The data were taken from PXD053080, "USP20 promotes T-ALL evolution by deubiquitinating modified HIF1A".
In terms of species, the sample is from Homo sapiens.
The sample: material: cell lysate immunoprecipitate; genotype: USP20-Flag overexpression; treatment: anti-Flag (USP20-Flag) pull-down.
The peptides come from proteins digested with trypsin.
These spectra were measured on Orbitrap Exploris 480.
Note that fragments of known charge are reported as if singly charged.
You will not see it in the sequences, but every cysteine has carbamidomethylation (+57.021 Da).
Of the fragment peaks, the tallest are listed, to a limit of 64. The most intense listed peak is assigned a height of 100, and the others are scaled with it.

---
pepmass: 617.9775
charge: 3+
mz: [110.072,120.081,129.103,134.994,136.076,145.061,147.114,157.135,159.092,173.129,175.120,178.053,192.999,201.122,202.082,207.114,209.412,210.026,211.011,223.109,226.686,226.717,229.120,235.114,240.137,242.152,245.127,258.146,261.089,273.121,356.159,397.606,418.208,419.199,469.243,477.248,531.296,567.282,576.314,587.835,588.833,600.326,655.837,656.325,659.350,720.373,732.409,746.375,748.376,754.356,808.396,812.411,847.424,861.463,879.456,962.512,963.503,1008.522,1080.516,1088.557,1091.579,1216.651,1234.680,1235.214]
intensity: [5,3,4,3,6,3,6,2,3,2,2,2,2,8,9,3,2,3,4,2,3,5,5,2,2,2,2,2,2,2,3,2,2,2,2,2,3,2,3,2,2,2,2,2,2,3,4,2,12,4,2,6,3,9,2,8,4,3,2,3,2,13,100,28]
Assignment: VEALEHESQGLQLENR [90%]
Modifications: none
Precursor error: -0.9 ppm
Share of listed intensity explained: 12%
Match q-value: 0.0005
Organism: Homo sapiens
Peak labels: 110.072 imm H | 175.120 y1 | 201.122 a2 | 229.120 b2 | 418.208 y3 | 531.296 y4 | 655.837 y11++ | 659.350 y5 | 808.396 b7 | 812.411 y14++ | 1080.516 b10